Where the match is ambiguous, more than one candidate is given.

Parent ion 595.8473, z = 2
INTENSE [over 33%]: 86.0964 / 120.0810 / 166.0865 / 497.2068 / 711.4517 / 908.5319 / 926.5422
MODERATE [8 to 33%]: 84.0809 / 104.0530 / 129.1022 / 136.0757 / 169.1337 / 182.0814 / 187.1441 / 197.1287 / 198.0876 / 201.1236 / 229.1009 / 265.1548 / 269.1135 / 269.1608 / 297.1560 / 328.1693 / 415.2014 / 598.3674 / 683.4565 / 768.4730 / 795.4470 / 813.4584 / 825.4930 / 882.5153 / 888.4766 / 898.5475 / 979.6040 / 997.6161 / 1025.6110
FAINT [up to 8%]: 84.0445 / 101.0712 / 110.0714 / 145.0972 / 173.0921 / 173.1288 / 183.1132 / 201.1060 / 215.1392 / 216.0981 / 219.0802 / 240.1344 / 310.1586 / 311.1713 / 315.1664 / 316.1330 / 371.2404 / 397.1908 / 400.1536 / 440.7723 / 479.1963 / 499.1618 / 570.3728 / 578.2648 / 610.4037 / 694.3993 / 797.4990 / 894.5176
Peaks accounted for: 166.0865 (y1 +F); 265.1548 (y2 +V); 215.1392 (b2 +TI); 371.2404 (b3 +R); 598.3674 (b5 +NI); 711.4517 (b6 +L); 768.4730 (b7 +G); 825.4930 (b8 +G); 926.5422 (b9 +T); 1025.6110 (b10 +V); 197.1287 (b2-H2O); 908.5319 (b9-H2O); 187.1441 (a2); 570.3728 (a5); 683.4565 (a6); 797.4990 (a8); 898.5475 (a9); 997.6161 (a10); 173.1288 (internal TV-CO); 183.1132 (internal TV-H2O); 198.0876 (internal GGT-H2O); 201.1236 (internal TV); 216.0981 (internal GGT); 315.1664 (internal GGTV); 86.0964 (Imm-L/I); 120.0810 (Imm-F)
Interpretation: TIRNILGGTVF (99%)
Formula: C54H91N15O15 | Theoretical neutral mass: 1189.6819 Da | Bond coverage: 8 of 10 | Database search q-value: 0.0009 | Stretches of unproven order: T1-I2, N4-I5

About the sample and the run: The study covers Homo sapiens and Human immunodeficiency virus 1. Experimental condition: strain: CD4.221-C*12:02; material: B lymphoblastoid cells; treatment: HIV-1 NL4-3 PolV472A infection; genotype: virus Pol V472A mutant; time: 3 days post infection; extract: HLA class I peptides (W6/32 immunoprecipitation); fraction: even fraction pool. Proteolytic digestion was not part of the sample preparation. Instrument = Q Exactive HF.